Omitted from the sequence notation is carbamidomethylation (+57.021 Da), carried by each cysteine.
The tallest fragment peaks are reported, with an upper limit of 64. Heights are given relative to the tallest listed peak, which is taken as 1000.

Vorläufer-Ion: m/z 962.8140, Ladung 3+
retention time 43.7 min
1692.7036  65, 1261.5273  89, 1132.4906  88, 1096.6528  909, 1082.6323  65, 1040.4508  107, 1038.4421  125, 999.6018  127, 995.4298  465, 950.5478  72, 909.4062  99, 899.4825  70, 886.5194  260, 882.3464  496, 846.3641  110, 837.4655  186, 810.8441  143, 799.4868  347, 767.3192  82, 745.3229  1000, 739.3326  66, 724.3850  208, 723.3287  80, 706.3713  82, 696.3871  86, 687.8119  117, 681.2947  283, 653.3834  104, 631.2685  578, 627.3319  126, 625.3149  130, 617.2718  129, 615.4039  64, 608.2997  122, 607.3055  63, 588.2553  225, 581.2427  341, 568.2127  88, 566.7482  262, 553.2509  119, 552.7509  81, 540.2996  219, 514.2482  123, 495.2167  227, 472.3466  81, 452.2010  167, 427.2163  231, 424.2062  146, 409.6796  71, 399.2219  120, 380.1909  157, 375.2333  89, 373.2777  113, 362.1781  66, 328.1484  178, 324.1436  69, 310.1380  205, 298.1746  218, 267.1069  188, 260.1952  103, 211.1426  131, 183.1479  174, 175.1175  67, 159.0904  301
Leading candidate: GAWHEWDIHEIDMAVPLSPSE(me)VLLK - 0.90
Theoretical neutral mass: 2885.4422 Da; Cleavages seen: 19 of 24; Protein: Glucosamine-6-phosphate deaminase (nagB, A5FB65); Residues: 588-612; Organism: Flavobacterium johnsoniae; Precursor neutral mass: 2885.420 Da
Fragment ions:
  159.0904 imm W
  183.1479 int PL-CO
  211.1426 int PL
  260.1952 y2
  267.1069 int HE
  298.1746 int PLS
  310.1380 int PSE(me)-H2O
  324.1436 int WH
  328.1484 int PSE(me)
  362.1781 int IHE-H2O
  373.2777 y3
  380.1909 int IHE
  424.2062 a4
  427.2163 int PSE(me)V
  452.2010 b4
  472.3466 y4
  495.2167 int DIHE
  540.2996 int PSE(me)VL
  553.2509 a5
  566.7482 b9++
  568.2127 int HEWD
  581.2427 b5
  615.4039 y5
  625.3149 int PLSPSE(me)
  631.2685 b10++
  653.3834 int PSE(me)VLL
  687.8119 b11++
  745.3229 b12++
  767.3192 b6
  799.4868 y7
  810.8441 b13++
  846.3641 b14++
  882.3464 b7
  886.5194 y8
  995.4298 b8
  999.6018 y9
  1096.6528 y10
  1132.4906 b9
  1261.5273 b10

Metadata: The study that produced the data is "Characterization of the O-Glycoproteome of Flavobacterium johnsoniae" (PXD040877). Material from Flavobacterium johnsoniae UW101 was analysed. The sample: strain: UW101; material: soluble fraction; extract: SDS-PAGE gel bands, trypsin digest. Protease for the digest: trypsin. Which instrument? Orbitrap Fusion Lumos.